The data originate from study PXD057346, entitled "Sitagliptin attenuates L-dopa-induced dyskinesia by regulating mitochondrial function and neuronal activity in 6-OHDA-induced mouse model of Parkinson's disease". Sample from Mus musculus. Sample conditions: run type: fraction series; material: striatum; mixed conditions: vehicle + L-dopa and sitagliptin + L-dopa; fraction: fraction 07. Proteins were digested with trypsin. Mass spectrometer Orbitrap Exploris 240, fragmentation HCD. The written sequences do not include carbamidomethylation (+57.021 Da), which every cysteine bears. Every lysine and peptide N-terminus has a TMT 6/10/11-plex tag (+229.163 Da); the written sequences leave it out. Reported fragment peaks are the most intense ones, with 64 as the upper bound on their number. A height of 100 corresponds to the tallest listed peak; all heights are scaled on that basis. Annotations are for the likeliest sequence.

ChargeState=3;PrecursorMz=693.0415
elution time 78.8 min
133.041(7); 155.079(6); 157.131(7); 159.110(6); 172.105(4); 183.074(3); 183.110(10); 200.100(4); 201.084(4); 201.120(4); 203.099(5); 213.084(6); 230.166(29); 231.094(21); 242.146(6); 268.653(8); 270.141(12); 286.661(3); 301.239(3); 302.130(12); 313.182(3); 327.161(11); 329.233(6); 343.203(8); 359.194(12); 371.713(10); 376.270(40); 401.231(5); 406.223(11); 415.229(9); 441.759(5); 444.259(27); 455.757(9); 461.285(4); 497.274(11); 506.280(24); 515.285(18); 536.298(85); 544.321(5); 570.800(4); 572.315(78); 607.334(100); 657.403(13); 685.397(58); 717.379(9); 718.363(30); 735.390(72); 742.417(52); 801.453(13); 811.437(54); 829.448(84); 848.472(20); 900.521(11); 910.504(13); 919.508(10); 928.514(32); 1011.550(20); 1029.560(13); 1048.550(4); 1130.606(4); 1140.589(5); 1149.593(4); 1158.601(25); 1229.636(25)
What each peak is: 607.334 (y3) | 536.298 (y2) | 829.448 (b6) | 572.315 (b3) | 735.390 (y4) | 685.397 (b4) | 811.437 (b6-H2O) | 742.417 (b5) | 376.270 (y1) | 928.514 (b7) | 718.363 (y4-NH3) | 230.166 (tag ion) | 444.259 (b2) | 1229.636 (b10) | 1158.601 (b9) | 231.094 (TE internal) | 848.472 (y5) | 1011.550 (b8-H2O) | 910.504 (b7-H2O) | 801.453 (a6) | 1029.560 (b8) | 657.403 (a4) | 302.130 (TEA internal) | 900.521 (a7) | 919.508 (y6) | 183.110 (VT-H2O internal) | 717.379 (y4-H2O) | 268.653 (y2++) | 133.041 (immonium C(cam)) | 213.084 (TE-H2O internal) | 242.146 (QI internal) | 329.233 (b1) | 544.321 (a3) | 1140.589 (b9-H2O) | 203.099 (TE-CO internal) | 1130.606 (a9) | 201.120 (VT internal) | 1048.550 (y7) | 172.105 (QA-CO internal) | 201.084 (EA internal) | 1149.593 (y8) | 200.100 (QA internal) | 313.182 (AIQ internal) | 183.074 (EA-H2O internal) | 301.239 (a1)
First choice: VN(+0.98)QIGSVTEAIQACK
How sure: 99%
Elemental formula: C83[13C]8H155N21[15N]2O29S | Error: -12.7 ppm | Backbone bonds with an ion: 14 of 14 | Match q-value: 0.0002 | Protein: Gamma-enolase (Eno2, P17183) | Position in protein: 344-358